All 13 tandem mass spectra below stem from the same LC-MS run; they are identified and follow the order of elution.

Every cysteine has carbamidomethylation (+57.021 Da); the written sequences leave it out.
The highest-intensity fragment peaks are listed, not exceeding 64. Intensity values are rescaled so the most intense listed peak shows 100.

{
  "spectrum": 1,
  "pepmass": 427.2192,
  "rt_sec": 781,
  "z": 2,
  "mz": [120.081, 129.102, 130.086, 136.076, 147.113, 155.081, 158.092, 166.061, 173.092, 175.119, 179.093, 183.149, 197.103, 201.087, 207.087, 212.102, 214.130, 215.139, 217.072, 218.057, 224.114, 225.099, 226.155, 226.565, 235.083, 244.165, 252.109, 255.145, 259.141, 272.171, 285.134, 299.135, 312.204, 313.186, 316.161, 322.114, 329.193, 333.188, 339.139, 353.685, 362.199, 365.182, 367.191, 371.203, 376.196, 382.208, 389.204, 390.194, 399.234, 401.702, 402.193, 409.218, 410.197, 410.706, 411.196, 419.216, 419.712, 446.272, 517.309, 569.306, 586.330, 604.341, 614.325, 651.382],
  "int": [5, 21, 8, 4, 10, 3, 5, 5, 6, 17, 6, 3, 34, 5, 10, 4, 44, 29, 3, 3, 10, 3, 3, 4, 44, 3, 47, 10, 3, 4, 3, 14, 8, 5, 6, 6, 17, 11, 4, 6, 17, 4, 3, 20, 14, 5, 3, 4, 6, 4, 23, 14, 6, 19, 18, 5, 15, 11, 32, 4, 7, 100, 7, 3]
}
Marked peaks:
147.11	y(1)+ +K
569.31	y(5)+
353.69	y(6)++ +H
285.13	b(2)+ +FH
129.10	y(1)-H2O+
130.09	y(1)-NH3+
120.08	imm(F)
Suggested sequence: FHEHGVK 90%
Calculated monoisotopic mass: 852.4242 Da; Cleavages seen: 3 of 6; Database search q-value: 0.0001; Protein: Sugar kinase, ribokinase (Ferpe_0507, H9UAV2); Residues whose order the peaks leave open: E3-V6

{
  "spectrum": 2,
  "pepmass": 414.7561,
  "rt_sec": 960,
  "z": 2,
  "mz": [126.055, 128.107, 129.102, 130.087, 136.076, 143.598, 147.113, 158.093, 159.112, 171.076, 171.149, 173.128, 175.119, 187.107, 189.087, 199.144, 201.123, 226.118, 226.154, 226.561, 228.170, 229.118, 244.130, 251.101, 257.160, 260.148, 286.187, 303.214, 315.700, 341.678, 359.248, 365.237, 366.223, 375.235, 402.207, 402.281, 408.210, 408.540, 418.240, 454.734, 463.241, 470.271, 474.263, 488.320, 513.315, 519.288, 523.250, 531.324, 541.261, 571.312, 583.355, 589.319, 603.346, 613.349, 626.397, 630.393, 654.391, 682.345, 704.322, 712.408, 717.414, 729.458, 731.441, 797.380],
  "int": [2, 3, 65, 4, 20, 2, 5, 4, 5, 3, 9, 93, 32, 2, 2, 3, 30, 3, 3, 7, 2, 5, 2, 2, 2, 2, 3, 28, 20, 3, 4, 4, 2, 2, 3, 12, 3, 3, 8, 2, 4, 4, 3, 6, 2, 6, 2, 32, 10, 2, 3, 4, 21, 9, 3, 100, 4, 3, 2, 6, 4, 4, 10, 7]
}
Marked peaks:
175.12	y(1)+ +R
474.26	y(4)+ +DLA
199.14	b(2)+ +VV
470.27	b(4)+ +RD
583.36	b(5)+ +L
654.39	b(6)+ +A
158.09	y(1)-NH3+
712.41	y(6)-NH3+
171.15	a(2)+
626.40	a(6)+
Suggested sequence: VVRDLAR 90%
Calculated monoisotopic mass: 827.4977 Da; Cleavages seen: 5 of 6; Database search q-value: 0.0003; Protein: Chemotaxis protein CheA (Ferpe_0477, H9UAS3); Residues whose order the peaks leave open: none
Likely interfering peptide: PKDITVR [z=2] - b(2)+ 226.15, y(3)+ 375.24, y(4)+ 488.32, y(5)+ 603.35, y(6)+ 731.44

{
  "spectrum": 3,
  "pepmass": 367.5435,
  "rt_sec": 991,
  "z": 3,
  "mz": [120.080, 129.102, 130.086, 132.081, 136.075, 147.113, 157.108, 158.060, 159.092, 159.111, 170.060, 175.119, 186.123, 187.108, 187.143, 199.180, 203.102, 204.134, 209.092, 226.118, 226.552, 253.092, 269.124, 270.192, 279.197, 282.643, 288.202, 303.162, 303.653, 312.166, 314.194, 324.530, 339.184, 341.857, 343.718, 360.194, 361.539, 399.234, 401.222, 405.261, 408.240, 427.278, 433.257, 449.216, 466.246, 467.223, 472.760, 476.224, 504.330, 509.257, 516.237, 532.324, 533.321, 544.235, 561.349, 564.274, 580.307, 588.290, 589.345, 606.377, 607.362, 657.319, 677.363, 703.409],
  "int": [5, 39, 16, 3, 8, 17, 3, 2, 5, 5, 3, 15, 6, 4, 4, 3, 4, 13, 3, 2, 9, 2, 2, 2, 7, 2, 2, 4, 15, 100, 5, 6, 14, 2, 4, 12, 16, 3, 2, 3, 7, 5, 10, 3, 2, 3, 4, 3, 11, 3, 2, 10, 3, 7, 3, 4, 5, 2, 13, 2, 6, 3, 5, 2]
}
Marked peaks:
175.12	y(1)+ +R
279.20	y(4)++ +LIR
343.72	y(5)++ +E
408.24	y(6)++ +E
324.53	y(7)+++ +R
544.24	b(4)+
657.32	b(5)+ +L
157.11	y(1)-H2O+
314.19	y(2)-NH3+
427.28	y(3)-NH3+
399.23	y(6)-H2O++
269.12	b(2)-NH3+
516.24	a(4)+
361.54	p-H2O+++
Suggested sequence: EREELIRR 98%
Calculated monoisotopic mass: 1099.6098 Da; Cleavages seen: 6 of 7; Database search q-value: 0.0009; Protein: HEAT repeat domain-containing protein (Ferpe_1320, H9UD04); Residues whose order the peaks leave open: I6-R7

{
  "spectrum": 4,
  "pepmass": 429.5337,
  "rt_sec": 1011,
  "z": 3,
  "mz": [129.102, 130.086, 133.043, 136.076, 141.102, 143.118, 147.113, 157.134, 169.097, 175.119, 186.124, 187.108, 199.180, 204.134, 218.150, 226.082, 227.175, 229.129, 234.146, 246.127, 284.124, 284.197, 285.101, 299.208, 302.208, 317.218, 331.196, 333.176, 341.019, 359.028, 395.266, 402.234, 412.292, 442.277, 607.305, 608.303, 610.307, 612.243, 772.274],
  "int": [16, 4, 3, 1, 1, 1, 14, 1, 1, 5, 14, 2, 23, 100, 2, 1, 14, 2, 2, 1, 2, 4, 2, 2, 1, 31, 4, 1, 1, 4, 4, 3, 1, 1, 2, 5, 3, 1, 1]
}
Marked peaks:
147.11	y(1)+ +K
234.15	y(2)+ +S
331.20	y(3)+ +P
402.23	y(4)+ +A
285.10	b(2)+ +M[+15.9949]H
612.24	b(5)+ +PTE
772.27	b(6)+ +C
129.10	y(1)-H2O+
130.09	y(1)-NH3+
133.04	imm(C(cam))
Suggested sequence: M[+15.9949]HPTECIAPSK 90%
Calculated monoisotopic mass: 1285.5795 Da; Cleavages seen: 7 of 10; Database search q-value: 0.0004; Protein: Aspartate/tyrosine/aromatic aminotransferase (Ferpe_1083, H9UCE5); Residues whose order the peaks leave open: M1-H2, P3-E5

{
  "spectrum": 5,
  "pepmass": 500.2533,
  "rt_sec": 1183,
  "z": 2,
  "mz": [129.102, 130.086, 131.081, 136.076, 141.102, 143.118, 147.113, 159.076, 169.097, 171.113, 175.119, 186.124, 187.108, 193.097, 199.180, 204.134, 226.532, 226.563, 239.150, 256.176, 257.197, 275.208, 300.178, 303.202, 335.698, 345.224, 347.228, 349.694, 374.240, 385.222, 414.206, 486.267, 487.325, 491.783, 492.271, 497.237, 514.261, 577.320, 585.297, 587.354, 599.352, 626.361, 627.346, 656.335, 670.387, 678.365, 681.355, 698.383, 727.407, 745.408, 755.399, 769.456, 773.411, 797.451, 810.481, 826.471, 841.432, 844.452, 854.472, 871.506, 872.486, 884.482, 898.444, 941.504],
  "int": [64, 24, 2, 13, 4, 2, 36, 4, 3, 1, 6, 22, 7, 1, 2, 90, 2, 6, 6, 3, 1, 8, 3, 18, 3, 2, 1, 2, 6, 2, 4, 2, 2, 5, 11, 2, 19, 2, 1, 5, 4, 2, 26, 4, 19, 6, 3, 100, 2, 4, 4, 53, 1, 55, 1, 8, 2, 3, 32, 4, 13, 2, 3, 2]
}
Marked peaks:
147.11	y(1)+ +K
347.23	y(3)+ +TV
577.32	y(5)+ +TE
678.37	y(6)+ +T
841.43	y(7)+ +Y
898.44	y(8)+ +G
159.08	b(2)+ +TG
129.10	y(1)-H2O+
130.09	y(1)-NH3+
131.08	a(2)+
136.08	imm(Y)
Suggested sequence: TGYTTETVK 90%
Calculated monoisotopic mass: 998.4920 Da; Cleavages seen: 6 of 8; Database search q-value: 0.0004; Protein: Phosphosugar isomerase (Ferpe_1024, H9UC89); Residues whose order the peaks leave open: T5-E6, T7-V8
Likely interfering peptide: VREEIAVGK [z=2] - y(2)+ 204.13, b(2)+ 256.18, y(3)+ 303.20, y(4)+ 374.24, b(3)+ 385.22, y(5)+ 487.33, b(4)+ 514.26, b(5)+ 627.35, b(6)+ 698.38, y(7)+ 745.41, b(7)+ 797.45, b(8)+ 854.47

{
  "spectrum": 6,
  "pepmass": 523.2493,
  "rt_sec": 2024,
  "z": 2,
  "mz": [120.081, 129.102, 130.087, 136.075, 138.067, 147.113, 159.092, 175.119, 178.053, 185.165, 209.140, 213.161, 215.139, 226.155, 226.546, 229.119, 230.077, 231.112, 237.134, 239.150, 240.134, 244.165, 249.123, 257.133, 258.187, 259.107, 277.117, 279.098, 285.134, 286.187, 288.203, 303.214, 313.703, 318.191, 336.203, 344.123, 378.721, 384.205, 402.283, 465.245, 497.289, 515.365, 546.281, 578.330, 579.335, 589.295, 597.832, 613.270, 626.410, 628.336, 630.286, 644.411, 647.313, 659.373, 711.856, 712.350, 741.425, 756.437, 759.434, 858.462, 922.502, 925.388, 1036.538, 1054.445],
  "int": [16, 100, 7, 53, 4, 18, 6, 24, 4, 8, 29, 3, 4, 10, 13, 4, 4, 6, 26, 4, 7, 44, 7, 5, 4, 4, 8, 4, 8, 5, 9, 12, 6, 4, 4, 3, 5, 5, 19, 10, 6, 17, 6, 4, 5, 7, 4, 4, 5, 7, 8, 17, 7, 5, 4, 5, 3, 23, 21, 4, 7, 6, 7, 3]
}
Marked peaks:
175.12	y(1)+ +R
288.20	y(2)+ +I
589.30	y(5)+ +DAD
230.08	b(2)+ +DN
344.12	b(3)+ +N
Suggested sequence: DNNIDADIR 90%
Calculated monoisotopic mass: 1044.4836 Da; Cleavages seen: 5 of 8; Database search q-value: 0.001; Protein: 16S RNA G1207 methylase RsmC (Ferpe_1668, H9UDY3); Residues whose order the peaks leave open: D1-N2, D5-D7
Likely interfering peptide: KQFENYDELVKR [z=3] - y(2)+ 303.21, y(3)+ 402.28, y(4)+ 515.37, y(5)+ 644.41, b(5)+ 647.31, y(6)+ 759.43, y(7)+ 922.50, y(8)+ 1036.54, b(8)+ 1054.45

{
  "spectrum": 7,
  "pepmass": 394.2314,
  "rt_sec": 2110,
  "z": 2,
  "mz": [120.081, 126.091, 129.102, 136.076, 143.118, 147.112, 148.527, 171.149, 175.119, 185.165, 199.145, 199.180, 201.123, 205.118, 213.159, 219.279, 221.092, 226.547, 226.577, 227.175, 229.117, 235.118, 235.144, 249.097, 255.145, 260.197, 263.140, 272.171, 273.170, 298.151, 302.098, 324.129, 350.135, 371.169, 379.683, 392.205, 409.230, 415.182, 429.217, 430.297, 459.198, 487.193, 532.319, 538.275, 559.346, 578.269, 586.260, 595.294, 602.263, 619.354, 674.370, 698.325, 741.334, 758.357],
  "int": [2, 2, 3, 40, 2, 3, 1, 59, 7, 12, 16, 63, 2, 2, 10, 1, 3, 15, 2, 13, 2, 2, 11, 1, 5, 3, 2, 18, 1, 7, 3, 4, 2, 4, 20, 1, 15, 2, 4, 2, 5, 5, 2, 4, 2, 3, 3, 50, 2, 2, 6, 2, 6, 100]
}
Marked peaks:
147.11	y(1)+ +K
260.20	y(2)+ +I
430.30	y(4)+ +GI
559.35	y(5)+ +E
674.37	y(6)+ +D
229.12	b(2)+ +ID
415.18	b(4)+ +EG
129.10	y(1)-H2O+
201.12	a(2)+
Suggested sequence: IDEGIIK 90%
Calculated monoisotopic mass: 786.4487 Da; Cleavages seen: 6 of 6; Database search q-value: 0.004; Protein: Fe-dependent oxidoreductase, alcohol dehydrogenase (Ferpe_1959, H9UER4); Residues whose order the peaks leave open: none
Likely interfering peptide: LIVVYGEHPR [z=3] - y(1)+ 175.12, b(2)+ 227.18, y(2)+ 272.17, y(3)+ 409.23, y(4)+ 538.28, y(5)+ 595.29, y(6)+ 758.36

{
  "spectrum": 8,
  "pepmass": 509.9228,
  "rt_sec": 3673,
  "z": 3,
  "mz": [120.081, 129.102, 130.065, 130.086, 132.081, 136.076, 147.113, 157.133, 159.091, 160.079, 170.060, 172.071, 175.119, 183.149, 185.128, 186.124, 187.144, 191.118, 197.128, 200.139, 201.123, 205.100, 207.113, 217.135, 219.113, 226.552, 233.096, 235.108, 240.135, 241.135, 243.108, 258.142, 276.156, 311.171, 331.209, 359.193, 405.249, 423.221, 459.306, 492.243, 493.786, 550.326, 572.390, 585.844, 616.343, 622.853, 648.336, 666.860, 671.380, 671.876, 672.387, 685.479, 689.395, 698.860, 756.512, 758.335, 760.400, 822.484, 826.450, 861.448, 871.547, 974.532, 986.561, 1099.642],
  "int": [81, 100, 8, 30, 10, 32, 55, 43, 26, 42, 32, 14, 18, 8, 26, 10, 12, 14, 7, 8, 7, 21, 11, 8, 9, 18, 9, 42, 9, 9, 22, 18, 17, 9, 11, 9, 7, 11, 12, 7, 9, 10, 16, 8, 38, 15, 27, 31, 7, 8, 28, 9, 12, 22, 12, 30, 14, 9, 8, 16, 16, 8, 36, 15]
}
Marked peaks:
147.11	y(1)+ +K
276.16	y(2)+ +E
648.34	y(10)++
698.86	y(11)++ +T
233.10	b(2)+ +MT
129.10	y(1)-H2O+
130.09	y(1)-NH3+
258.14	y(2)-H2O+
359.19	y(3)-CH4SO+
666.86	y(11)-CH4SO++
423.22	b(7)-H2O++
205.10	a(2)+
120.08	imm(F)
Suggested sequence: MTLDRFVEIM[+15.9949]EK 90%
Calculated monoisotopic mass: 1526.7473 Da; Cleavages seen: 4 of 11; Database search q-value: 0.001; Protein: Probable glycine dehydrogenase (decarboxylating) subunit 2 (gcvPB, H9UCE6); Residues whose order the peaks leave open: L3-M10
Likely interfering peptide: LAGNALDDAIIKGVR [z=3] - y(1)+ 175.12, b(2)+ 185.13, y(3)+ 331.21, y(4)+ 459.31, y(5)+ 572.39, y(7)+ 756.51, y(9)+ 986.56, y(10)+ 1099.64

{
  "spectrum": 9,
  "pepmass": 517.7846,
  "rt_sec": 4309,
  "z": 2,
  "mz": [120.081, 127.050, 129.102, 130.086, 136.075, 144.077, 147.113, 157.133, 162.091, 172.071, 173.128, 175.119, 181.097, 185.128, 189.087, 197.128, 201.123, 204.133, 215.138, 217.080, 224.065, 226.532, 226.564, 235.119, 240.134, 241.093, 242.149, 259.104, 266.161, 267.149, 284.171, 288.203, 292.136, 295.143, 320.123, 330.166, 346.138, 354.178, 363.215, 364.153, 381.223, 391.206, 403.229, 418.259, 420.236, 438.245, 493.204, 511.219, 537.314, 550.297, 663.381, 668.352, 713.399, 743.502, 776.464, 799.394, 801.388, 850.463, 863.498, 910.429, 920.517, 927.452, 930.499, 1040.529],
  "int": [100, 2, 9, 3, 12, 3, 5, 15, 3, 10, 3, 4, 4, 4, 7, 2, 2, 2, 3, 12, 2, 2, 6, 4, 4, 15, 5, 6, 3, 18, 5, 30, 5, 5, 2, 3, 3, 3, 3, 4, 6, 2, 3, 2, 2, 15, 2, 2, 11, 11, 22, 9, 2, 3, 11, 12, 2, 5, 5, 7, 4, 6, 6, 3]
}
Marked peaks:
175.12	y(1)+ +R
288.20	y(2)+ +L
403.23	y(3)+ +D
550.30	y(4)+ +F
663.38	y(5)+ +I
776.46	y(6)+ +I
863.50	y(7)+ +S
920.52	y(8)+ +G
172.07	b(2)+ +NG
259.10	b(3)+ +S
241.09	b(3)-H2O+
354.18	b(4)-H2O+
144.08	a(2)+
173.13	internal-SI-CO
201.12	internal-SI
120.08	imm(F)
Suggested sequence: NGSIIFDLR 99%
Calculated monoisotopic mass: 1033.5556 Da; Cleavages seen: 8 of 8; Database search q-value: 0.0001; Protein: Tail specific protease domain-containing protein (Ferpe_0576, H9UB15); Residues whose order the peaks leave open: none
Likely interfering peptide: FFSEIQMMVGPHK [z=3] - y(1)+ 147.11, y(2)+ 284.17, b(2)+ 295.14, y(3)+ 381.22, y(4)+ 438.25, b(4)+ 511.22, y(5)+ 537.31, y(6)+ 668.35, y(7)+ 799.39, y(8)+ 927.45, y(9)+ 1040.53

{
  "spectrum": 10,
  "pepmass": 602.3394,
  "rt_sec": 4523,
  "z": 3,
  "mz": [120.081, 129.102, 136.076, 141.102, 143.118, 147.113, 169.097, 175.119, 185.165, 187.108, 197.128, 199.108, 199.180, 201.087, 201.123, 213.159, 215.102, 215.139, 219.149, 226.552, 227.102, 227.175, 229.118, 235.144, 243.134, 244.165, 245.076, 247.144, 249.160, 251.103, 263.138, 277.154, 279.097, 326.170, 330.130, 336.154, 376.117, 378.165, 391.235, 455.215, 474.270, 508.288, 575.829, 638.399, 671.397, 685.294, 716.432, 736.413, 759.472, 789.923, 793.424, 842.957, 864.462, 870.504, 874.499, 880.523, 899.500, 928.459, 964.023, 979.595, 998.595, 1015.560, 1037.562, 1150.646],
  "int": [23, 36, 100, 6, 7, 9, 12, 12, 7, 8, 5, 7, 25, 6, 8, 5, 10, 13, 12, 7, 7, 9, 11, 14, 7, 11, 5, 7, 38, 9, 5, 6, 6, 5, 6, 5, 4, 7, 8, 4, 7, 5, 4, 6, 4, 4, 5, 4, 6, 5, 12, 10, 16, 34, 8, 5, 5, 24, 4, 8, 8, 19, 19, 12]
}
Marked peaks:
175.12	y(1)+ +R
759.47	y(6)+
874.50	y(7)+ +D
1037.56	y(8)+ +Y
1150.65	y(9)+ +I
575.83	y(9)++
789.92	y(13)++
227.18	b(2)+ +LL
199.18	a(2)+
330.13	internal-EAE
136.08	imm(Y)
Suggested sequence: LLEAEVIYDKTEILR 90%
Calculated monoisotopic mass: 1803.9982 Da; Cleavages seen: 6 of 14; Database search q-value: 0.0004; Protein: DNA 3'-5' helicase (Ferpe_1733, H9UE43); Residues whose order the peaks leave open: E3-V6, K10-L14

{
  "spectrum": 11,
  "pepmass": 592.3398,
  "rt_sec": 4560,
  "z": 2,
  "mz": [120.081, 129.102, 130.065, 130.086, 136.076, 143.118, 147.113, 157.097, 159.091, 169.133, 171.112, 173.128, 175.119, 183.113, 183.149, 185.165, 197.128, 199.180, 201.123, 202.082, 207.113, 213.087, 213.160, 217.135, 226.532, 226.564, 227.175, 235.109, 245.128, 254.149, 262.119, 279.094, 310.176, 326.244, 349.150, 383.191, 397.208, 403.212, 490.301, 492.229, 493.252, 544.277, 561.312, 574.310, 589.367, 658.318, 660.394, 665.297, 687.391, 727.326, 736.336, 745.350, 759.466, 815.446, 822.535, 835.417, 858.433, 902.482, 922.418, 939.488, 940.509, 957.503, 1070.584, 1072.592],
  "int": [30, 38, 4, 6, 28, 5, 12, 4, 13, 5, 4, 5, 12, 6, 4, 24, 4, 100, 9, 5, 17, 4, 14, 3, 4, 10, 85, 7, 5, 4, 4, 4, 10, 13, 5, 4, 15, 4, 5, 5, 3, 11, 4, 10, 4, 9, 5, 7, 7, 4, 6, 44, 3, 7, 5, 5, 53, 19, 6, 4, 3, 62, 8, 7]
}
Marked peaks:
147.11	y(1)+ +K
310.18	y(2)+ +Y
397.21	y(3)+ +S
544.28	y(4)+ +F
658.32	y(5)+ +N
745.35	y(6)+ +S
858.43	y(7)+ +L
957.50	y(8)+ +V
1070.58	y(9)+ +L
227.18	b(2)+ +LL
326.24	b(3)+ +V
129.10	y(1)-H2O+
130.09	y(1)-NH3+
939.49	y(8)-H2O+
199.18	a(2)+
173.13	internal-LS-CO
183.11	internal-LS-H2O
185.17	internal-LV-CO
201.12	internal-LS
202.08	internal-SN
207.11	internal-FS-CO
213.16	internal-LV
235.11	internal-FS
262.12	internal-NF
349.15	internal-SNF
120.08	imm(F)
136.08	imm(Y)
Suggested sequence: LLVLSNFSYK 99%
Calculated monoisotopic mass: 1182.6649 Da; Cleavages seen: 9 of 9; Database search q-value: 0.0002; Protein: Haloacid dehalogenase superfamily protein, subfamily IA, variant 3 with third motif having DD or ED (Ferpe_0734, H9UBG1); Residues whose order the peaks leave open: none

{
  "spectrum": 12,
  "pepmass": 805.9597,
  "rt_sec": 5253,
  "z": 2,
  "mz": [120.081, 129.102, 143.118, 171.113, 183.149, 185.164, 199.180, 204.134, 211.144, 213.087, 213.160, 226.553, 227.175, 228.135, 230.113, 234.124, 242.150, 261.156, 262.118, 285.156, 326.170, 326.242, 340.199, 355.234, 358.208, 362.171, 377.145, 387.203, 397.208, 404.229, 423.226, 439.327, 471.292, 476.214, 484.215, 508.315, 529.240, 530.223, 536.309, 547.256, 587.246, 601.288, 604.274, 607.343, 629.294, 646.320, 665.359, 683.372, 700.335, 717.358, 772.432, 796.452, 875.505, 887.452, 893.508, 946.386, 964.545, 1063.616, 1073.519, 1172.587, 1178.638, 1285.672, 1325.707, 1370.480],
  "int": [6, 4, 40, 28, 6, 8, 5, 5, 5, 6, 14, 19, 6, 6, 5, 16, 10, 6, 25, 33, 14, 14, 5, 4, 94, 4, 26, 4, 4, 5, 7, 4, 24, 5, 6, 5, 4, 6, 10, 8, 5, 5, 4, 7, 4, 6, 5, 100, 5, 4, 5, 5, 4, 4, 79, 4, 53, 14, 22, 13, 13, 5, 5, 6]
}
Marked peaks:
772.43	y(7)+
887.45	y(8)+ +D
1073.52	y(10)+ +GE
1172.59	y(11)+ +V
1285.67	y(12)+ +L
213.16	b(2)+ +VI
326.24	b(3)+ +L
439.33	b(4)+ +L
185.16	a(2)+
242.15	internal-ALG
285.16	internal-LGN
Suggested sequence: VILLVGEDALGNIER 90%
Calculated monoisotopic mass: 1609.9039 Da; Cleavages seen: 6 of 14; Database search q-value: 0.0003; Protein: Probable nicotinate-nucleotide adenylyltransferase (nadD, H9U9X3); Residues whose order the peaks leave open: V1-I2, G6-E7, A9-R15

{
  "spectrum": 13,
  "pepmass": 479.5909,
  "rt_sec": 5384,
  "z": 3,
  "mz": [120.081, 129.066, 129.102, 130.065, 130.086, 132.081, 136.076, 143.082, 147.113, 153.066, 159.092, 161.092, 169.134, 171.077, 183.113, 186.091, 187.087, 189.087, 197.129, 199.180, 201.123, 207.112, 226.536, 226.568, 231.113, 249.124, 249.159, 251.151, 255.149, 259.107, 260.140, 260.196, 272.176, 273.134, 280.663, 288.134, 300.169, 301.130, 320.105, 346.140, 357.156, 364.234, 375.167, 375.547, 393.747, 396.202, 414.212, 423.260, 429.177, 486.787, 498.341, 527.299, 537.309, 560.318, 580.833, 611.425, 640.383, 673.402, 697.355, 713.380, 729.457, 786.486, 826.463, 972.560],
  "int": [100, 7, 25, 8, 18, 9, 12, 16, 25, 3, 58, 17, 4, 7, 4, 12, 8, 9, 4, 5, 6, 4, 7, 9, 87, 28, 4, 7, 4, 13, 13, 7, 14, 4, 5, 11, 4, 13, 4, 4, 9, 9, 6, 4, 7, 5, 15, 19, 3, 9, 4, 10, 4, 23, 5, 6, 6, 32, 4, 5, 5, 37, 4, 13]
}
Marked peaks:
147.11	y(1)+ +K
260.20	y(2)+ +L
423.26	y(3)+ +Y
560.32	y(4)+ +H
280.66	y(4)++
673.40	y(5)+ +L
786.49	y(6)+ +L
393.75	y(6)++
972.56	y(7)+ +W
486.79	y(7)++
537.31	y(8)++ +T
129.10	y(1)-H2O+
130.09	y(1)-NH3+
259.11	b(2)-H2O+
346.14	b(3)-H2O+
249.12	a(2)+
161.09	internal-ST-CO
171.08	internal-ST-H2O
189.09	internal-ST
251.15	internal-LH
260.14	internal-TW-CO
272.18	internal-WL-CO
273.13	internal-HY-CO
288.13	internal-TW
300.17	internal-WL
301.13	internal-HY
357.16	internal-STW-H2O
364.23	internal-LLH
375.17	internal-STW
414.21	internal-LHY
527.30	internal-LLHY
120.08	imm(F)
136.08	imm(Y)
159.09	imm(W)
Suggested sequence: EFSTWLLHYLK 99%
Calculated monoisotopic mass: 1435.7500 Da; Cleavages seen: 8 of 10; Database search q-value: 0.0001; Protein: Metal-dependent carboxypeptidase (Ferpe_0864, H9UBT5); Residues whose order the peaks leave open: E1-S3

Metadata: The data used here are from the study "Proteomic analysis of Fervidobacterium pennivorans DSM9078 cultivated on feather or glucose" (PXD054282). The sample under study is from Fervidobacterium pennivorans DSM 9078. Sample details: strain: DSM 9078; genome: CP003260. Proteins were cut into peptides with trypsin. The instrument used was Orbitrap Exploris 480.